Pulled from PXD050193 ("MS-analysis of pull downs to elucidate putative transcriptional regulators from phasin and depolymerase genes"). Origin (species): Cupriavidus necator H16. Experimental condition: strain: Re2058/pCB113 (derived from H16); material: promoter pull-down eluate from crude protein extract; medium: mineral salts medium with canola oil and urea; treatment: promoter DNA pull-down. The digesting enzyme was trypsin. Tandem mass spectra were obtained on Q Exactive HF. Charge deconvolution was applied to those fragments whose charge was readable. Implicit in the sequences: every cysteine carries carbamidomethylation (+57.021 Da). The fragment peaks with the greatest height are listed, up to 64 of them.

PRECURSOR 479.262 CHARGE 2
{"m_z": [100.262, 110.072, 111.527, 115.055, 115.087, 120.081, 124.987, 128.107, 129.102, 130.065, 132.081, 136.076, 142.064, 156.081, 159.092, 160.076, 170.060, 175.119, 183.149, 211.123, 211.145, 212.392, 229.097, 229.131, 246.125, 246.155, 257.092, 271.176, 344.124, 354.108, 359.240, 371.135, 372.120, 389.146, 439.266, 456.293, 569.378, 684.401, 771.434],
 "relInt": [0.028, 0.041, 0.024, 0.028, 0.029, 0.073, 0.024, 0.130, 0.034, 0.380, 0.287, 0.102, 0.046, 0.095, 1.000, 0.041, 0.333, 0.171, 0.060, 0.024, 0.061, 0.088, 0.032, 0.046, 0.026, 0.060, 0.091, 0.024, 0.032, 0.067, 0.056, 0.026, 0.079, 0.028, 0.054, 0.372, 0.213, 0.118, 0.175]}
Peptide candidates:
1. WSDLPLAR, probability 99%
Intensity explained: 54%; Precursor neutral mass: 956.509 Da
Annotated peaks: y1 at 175.119; y2 at 246.155; y3 at 359.240; y4 at 456.293; y5 at 569.378; y6 at 684.401; y7 at 771.434; b3 at 389.146; y2-NH3 at 229.131; y4-NH3 at 439.266; b3-H2O at 371.135; a2 at 246.125; internal LP-CO at 183.149; internal LP at 211.145; immonium W at 159.092